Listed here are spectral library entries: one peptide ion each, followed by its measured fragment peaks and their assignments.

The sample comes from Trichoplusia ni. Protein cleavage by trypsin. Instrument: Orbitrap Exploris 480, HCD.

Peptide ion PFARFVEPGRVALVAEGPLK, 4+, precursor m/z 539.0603
120.081	11	immonium F
129.102	24	y1-H2O
130.086	27	y1-NH3
147.113	35	y1
155.081	7	internal-PG
183.149	7	?
201.087	4	internal-AE
217.133	21	a2
236.637	6	b4++
245.129	5	b2
260.196	5	y2
296.174	4	?
310.172	5	b5++
345.708	9	?
357.250	8	y3
359.706	5	b6++
414.270	24	y4
424.228	9	b7++
443.581	5	?
481.277	5	?
513.967	7	b14+++
530.790	4	?
534.558	5	parent-H2O++++
543.314	8	y5
603.324	8	?
614.351	21	y6
619.337	4	b5
621.348	4	?
637.038	34	y18+++
653.896	52	y13++
664.367	15	b12++
672.382	5	?
680.392	9	?
681.063	6	?
686.061	100	y19+++
706.912	9	?
707.413	17	?
713.419	10	y7
718.411	9	b6
720.909	36	b13++
748.423	5	?
748.926	6	?
750.391	15	?
756.443	7	?
757.444	9	?
770.444	35	b14++
776.931	4	?
777.436	6	?
791.965	5	?
805.960	27	b15++
821.960	7	?
822.460	8	?
847.447	10	b7
850.466	24	?
868.506	6	?
870.484	5	b16++
882.003	6	?
885.495	5	?
893.523	5	?
898.993	30	b17++
941.540	7	?
942.038	13	?
950.542	7	?
955.538	11	?
Match probability: 0.99